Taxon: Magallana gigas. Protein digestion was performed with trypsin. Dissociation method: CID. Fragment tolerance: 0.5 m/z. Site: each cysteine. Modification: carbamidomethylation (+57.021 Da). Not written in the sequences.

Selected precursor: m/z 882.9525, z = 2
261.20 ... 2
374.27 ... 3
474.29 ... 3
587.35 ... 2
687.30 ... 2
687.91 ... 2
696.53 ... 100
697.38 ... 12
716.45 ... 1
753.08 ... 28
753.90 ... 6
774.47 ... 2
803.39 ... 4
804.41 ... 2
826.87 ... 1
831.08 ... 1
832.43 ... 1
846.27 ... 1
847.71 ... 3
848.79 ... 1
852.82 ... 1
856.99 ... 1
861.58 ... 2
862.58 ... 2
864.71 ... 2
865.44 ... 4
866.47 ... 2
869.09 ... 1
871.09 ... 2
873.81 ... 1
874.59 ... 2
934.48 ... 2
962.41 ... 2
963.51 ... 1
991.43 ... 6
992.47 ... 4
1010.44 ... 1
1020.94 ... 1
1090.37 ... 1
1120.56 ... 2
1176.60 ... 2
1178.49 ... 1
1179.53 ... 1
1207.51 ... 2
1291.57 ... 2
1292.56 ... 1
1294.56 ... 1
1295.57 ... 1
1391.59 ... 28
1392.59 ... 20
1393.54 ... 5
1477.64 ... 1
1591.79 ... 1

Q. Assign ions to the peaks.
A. {"261.20": "b2", "374.27": "b3", "474.29": "y3", "587.35": "y4", "696.53": "y12^2", "753.08": "y13^2", "774.47": "b7", "803.39": "y6", "804.41": "y6 13C", "962.41": "b9", "963.51": "b9 13C", "991.43": "y8", "992.47": "y8 13C", "1178.49": "b11", "1291.57": "b12", "1292.56": "b12 13C", "1391.59": "y12", "1392.59": "y12 13C"}

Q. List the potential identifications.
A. LFIPSSEGMSELWLR
Probability: 0.99
Not ruled out: none in contention